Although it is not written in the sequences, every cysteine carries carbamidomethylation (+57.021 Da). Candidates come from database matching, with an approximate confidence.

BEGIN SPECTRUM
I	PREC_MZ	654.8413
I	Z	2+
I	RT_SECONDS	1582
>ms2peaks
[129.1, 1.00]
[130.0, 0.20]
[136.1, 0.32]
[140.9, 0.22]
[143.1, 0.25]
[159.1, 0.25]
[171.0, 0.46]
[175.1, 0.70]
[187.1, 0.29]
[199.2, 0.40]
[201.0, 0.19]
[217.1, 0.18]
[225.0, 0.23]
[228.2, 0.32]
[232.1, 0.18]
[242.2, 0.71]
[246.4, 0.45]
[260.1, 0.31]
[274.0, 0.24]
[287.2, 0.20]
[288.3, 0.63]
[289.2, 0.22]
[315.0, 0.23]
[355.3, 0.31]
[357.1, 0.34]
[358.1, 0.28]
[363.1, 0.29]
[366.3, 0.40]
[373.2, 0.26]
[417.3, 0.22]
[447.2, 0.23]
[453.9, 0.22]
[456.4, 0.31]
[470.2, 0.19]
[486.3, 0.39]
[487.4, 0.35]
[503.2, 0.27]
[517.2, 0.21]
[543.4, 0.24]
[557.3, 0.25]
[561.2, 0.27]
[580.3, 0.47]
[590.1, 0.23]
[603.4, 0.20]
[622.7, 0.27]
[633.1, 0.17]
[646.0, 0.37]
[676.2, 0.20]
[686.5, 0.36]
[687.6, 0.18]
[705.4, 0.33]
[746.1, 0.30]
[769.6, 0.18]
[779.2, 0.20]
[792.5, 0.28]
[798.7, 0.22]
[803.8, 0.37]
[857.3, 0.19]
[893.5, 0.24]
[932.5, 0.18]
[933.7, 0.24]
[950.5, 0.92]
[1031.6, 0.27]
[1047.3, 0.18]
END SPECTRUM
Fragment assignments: b2-H2O at 171.0 | y1 at 175.1 | a3 at 232.1 | b3-H2O at 242.2 | b3 at 260.1 | y3 at 363.1 | y9^2 at 447.2 | b6 at 517.2 | parent-H2O^2 at 646.0 | y7 at 705.4 | y8 at 792.5 | y9 at 893.5 | y10 at 950.5
Candidates: {"TSAVGTSGTAITSR": 0.99}
Mods: none
Molecular formula: C52H93N17O22
Monoisotopic mass: 1307.6681 Da
Precursor error: -0.0 ppm
Cleavages seen: 7 of 13
Taxon: Mycolicibacterium smegmatis
Neutral mass: 1307.668 Da
Residues the ladder does not order: T1-A3, G8-I11, T12-S13

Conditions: Sample from Mycolicibacterium smegmatis. Sample details: material: whole cells; medium: Middlebrook 7H9; time: mid-exponential phase (OD600 0.8); genotype: nagA deletion mutant. Peptides were generated by digestion with trypsin. Instrument | Orbitrap Fusion. Expect fragment mass errors of up to 0.5 m/z.